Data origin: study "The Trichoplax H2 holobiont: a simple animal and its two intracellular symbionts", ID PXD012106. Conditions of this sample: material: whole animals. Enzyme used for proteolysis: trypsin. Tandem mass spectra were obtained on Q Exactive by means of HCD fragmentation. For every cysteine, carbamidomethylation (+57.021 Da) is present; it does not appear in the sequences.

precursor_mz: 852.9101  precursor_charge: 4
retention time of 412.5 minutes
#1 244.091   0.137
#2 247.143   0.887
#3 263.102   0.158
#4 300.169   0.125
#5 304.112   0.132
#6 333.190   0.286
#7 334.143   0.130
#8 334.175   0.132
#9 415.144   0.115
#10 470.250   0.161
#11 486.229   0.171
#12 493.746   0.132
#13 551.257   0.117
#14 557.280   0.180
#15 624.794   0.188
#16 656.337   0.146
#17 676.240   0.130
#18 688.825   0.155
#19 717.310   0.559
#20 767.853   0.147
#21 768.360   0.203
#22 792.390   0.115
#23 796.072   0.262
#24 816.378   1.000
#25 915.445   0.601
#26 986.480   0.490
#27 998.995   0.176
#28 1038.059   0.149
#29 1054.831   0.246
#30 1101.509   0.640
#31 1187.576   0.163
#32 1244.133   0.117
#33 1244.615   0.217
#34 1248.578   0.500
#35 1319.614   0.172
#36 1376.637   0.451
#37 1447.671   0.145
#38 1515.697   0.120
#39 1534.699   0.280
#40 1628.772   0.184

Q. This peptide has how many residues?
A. Length: 31 residues.

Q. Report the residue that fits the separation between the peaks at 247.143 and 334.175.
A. A residue mass of 87.032, that of serine (S), matches the observed gap of 87.032.

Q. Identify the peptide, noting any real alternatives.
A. FVSDTENELAAVREEAISAGAFDAVVCSHWK
Conf.: very strong

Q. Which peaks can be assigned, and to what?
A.
- int EN, 244.091
- b2, 247.143
- int FD, 263.102
- int SDT, 304.112
- y2, 333.190
- b3, 334.175
- y3, 470.250
- int REEA, 486.229
- y8^2+, 493.746
- y9^2+, 551.257
- y4, 557.280
- y10^2+, 624.794
- y12^2+, 688.825
- y5, 717.310
- y14^2+, 767.853
- y14^2+ isotope, 768.360
- y6, 816.378
- y7, 915.445
- y8, 986.480
- y29^3+, 1054.831
- y9, 1101.509
- y22^2+, 1187.576
- y23^2+, 1244.133
- y10, 1248.578
- y11, 1319.614
- y12, 1376.637
- y13, 1447.671
- y14, 1534.699

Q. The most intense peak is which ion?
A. m/z 816.378 = y6; the last 6 residues (VCSHWK), charge 1+.

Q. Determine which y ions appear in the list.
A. y2, y3, y4, y5, y6, y7, y8, y9, y10, y11, y12, y13, y14, y22, y23 and y29.